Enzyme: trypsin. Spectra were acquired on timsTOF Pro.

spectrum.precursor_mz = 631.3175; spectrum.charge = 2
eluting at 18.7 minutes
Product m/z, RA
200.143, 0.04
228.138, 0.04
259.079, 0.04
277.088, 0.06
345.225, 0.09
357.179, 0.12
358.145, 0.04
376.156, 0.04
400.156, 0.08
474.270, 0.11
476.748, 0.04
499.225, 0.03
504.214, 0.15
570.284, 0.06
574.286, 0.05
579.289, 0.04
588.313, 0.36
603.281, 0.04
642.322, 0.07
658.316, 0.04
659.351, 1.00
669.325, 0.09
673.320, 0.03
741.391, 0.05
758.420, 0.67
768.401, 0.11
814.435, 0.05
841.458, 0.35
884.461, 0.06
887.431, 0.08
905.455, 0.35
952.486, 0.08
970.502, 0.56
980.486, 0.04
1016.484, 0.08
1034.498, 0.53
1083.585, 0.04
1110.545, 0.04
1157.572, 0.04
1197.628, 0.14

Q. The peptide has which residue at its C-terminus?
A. Arginine, R.

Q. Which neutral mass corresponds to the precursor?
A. The neutral mass is 1260.620 Da, from (m/z − 1.00728) × 2.

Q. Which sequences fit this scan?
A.
- NIEM[Oxidation]VANEIGR	confident

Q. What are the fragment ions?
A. 659.351 [y6] | 758.420 [y7] | 970.502 [y9-CH4SO] | 1034.498 [y9] | 588.313 [y5] | 841.458 [y8-CH4SO] | 905.455 [y8] | 504.214 [b4] | 357.179 [b3] | 474.270 [y4] | 345.225 [y3] | 1016.484 [y9-H2O] | 642.322 [y6-NH3] | 277.088 [int(EM[Oxidation])] | 741.391 [y7-NH3] | 603.281 [b5] | 200.143 [a2] | 228.138 [b2] | 358.145 [int(EM[Oxidation]V-H2O)] | 1083.585 [y10-CH4SO] | 376.156 [int(EM[Oxidation]V)]

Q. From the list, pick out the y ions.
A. y3, y4, y5, y6, y7, y8 and y9.

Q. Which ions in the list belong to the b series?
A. b2, b3, b4 and b5.

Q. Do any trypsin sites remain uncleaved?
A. No site was missed.